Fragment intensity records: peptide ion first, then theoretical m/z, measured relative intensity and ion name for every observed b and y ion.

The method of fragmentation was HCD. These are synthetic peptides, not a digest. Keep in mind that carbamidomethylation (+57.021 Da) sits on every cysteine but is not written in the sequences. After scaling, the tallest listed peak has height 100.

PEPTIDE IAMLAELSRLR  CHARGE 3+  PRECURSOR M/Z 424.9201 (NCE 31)
-----
580.334 100 [y10(2+)]
544.816 95 [y9(2+)]
479.296 31 [y8(2+)]
422.754 19 [y7(2+)]
185.128 16 [b2]
175.119 8 [y1]
316.169 5 [b3]
322.714 5 [y5(2+)]
844.500 4 [y7]
288.203 2 [y2]
644.420 2 [y5]
957.584 2 [y8]
387.235 1 [y6(2+)]
531.336 1 [y4]
773.463 1 [y6]
-----

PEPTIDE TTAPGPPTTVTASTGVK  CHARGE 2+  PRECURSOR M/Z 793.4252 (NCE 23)
-----
656.859 100 [y14(2+)]
692.378 21 [y15(2+)]
579.822 9 [y12(2+)]
1158.636 4 [y12]
1312.711 4 [y14]
428.214 2 [b5]
1061.584 2 [y11]
1215.658 2 [y13]
663.367 1 [y7]
-----

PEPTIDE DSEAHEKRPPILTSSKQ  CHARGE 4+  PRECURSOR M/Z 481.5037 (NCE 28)
-----
630.820 100 [b11(2+)]
550.283 81 [y5]
449.235 80 [y4]
574.316 74 [y15(3+)]
147.076 64 [y1]
603.327 54 [y16(3+)]
687.362 46 [b12(2+)]
531.302 23 [y14(3+)]
203.066 21 [b2]
275.645 17 [y5(2+)]
663.367 17 [y6]
362.203 16 [y3]
275.171 11 [y2]
507.623 11 [y13(3+)]
420.883 10 [b11(3+)]
458.577 9 [b12(3+)]
592.979 6 [b16(3+)]
692.401 6 [y12(2+)]
332.187 4 [y6(2+)]
627.880 4 [y11(2+)]
737.886 4 [b13(2+)]
225.121 3 [y4(2+)]
-----

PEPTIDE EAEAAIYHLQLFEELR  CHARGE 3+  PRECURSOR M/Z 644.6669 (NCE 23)
-----
766.417 100 [y12(2+)]
730.898 94 [y11(2+)]
674.356 88 [y10(2+)]
801.936 59 [y13(2+)]
866.457 43 [y14(2+)]
201.087 20 [b2]
693.357 20 [y5]
592.825 19 [y9(2+)]
806.441 12 [y6]
546.288 9 [y4]
330.130 5 [b3]
347.182 5 [y5(2+)]
934.499 5 [y7]
1047.583 5 [y8]
288.203 4 [y2]
403.724 4 [y6(2+)]
901.975 4 [y15(2+)]
472.204 3 [b5]
417.246 2 [y3]
401.167 1 [b4]
-----

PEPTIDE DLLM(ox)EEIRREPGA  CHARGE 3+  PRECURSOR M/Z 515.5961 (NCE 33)
-----
658.835 100 [y11(2+)]
602.293 68 [y10(2+)]
229.118 28 [b2]
528.775 24 [y9(2+)]
529.273 13 [y5]
399.733 12 [y7(2+)]
464.254 9 [y8(2+)]
244.129 7 [y3]
342.202 2 [b3]
651.330 2 [b10(2+)]
-----

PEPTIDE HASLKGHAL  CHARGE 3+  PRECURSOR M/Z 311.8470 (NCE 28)
-----
209.103 100 [b2]
366.201 49 [b7(2+)]
132.102 36 [y1]
296.135 31 [b3]
594.336 28 [b6]
397.219 23 [y4]
525.314 17 [y5]
401.720 13 [b8(2+)]
203.139 10 [y2]
340.198 9 [y3]
638.398 5 [y6]
297.672 4 [b6(2+)]
-----

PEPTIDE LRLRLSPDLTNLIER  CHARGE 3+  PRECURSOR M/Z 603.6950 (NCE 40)
-----
476.290 100 [b8(2+)]
175.119 51 [y1]
640.378 40 [b11(2+)]
858.504 22 [y7]
644.373 21 [y5]
270.192 20 [b2]
745.420 18 [y6]
417.246 15 [y3]
696.920 15 [b12(2+)]
530.330 12 [y4]
304.162 9 [y2]
370.250 7 [b6(2+)]
583.356 7 [b10(2+)]
770.446 6 [y13(2+)]
817.983 6 [b14(2+)]
532.832 5 [b9(2+)]
753.462 5 [b13(2+)]
1070.584 5 [y9]
973.531 4 [y8]
535.796 3 [y9(2+)]
326.734 2 [b5(2+)]
1157.616 2 [y10]
539.378 1 [b4]
-----

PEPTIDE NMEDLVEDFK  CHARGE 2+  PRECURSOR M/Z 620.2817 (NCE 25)
-----
994.473 100 [y8]
865.430 53 [y7]
246.091 48 [b2]
147.113 38 [y1]
637.319 31 [y5]
538.251 26 [y4]
750.403 17 [y6]
603.244 16 [b5]
375.133 15 [b3]
294.181 14 [y2]
409.208 10 [y3]
490.160 10 [b4]
563.260 7 [y9(2+)]
1125.513 5 [y9]
702.313 3 [b6]
-----

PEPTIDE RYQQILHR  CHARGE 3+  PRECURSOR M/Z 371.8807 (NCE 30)
-----
425.262 100 [y3]
576.289 57 [b4]
312.178 56 [y2]
448.230 54 [b3]
175.119 48 [y1]
320.172 37 [b2]
538.346 26 [y4]
156.593 9 [y2(2+)]
224.619 8 [b3(2+)]
689.373 8 [b5]
213.135 7 [y3(2+)]
666.405 6 [y5]
288.648 3 [b4(2+)]
-----

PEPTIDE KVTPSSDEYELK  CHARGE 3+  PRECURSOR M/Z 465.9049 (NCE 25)
-----
552.303 100 [y4]
329.218 70 [b3]
681.345 67 [y5]
796.372 54 [y6]
147.113 52 [y1]
260.197 41 [y2]
883.404 37 [y7]
715.362 36 [b7]
513.303 31 [b5]
389.239 25 [y3]
534.248 20 [y9(2+)]
600.335 17 [b6]
426.271 15 [b4]
844.405 12 [b8]
228.171 10 [b2]
276.655 10 [y4(2+)]
398.690 9 [y6(2+)]
257.155 6 [b5(2+)]
970.436 6 [y8]
213.639 4 [b4(2+)]
584.772 4 [y10(2+)]
422.706 2 [b8(2+)]
504.238 2 [b9(2+)]
1007.468 1 [b9]
-----

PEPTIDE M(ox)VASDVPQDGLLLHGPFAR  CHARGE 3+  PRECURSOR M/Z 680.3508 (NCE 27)
-----
710.888 100 [y13(2+)]
896.971 70 [y17(2+)]
861.452 39 [y16(2+)]
247.111 22 [b2]
760.423 19 [y14(2+)]
318.148 17 [b3]
817.936 13 [y15(2+)]
547.299 11 [y5]
684.358 11 [y6]
1420.770 10 [y13]
797.442 6 [y7]
910.526 5 [y8]
1080.631 5 [y10]
520.207 4 [b5]
619.276 4 [b6]
946.505 4 [y18(2+)]
342.682 3 [y6(2+)]
490.277 3 [y4]
540.819 3 [y10(2+)]
1195.658 3 [y11]
405.180 2 [b4]
455.767 2 [y8(2+)]
662.362 2 [y12(2+)]
175.119 1 [y1]
399.224 1 [y7(2+)]
-----

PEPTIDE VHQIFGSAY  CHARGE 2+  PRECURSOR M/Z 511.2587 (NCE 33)
-----
182.081 100 [y1]
365.193 41 [b3]
237.135 23 [b2]
478.277 21 [b4]
253.118 19 [y2]
625.346 11 [b5]
840.436 10 [b8]
682.367 9 [b6]
769.399 9 [b7]
-----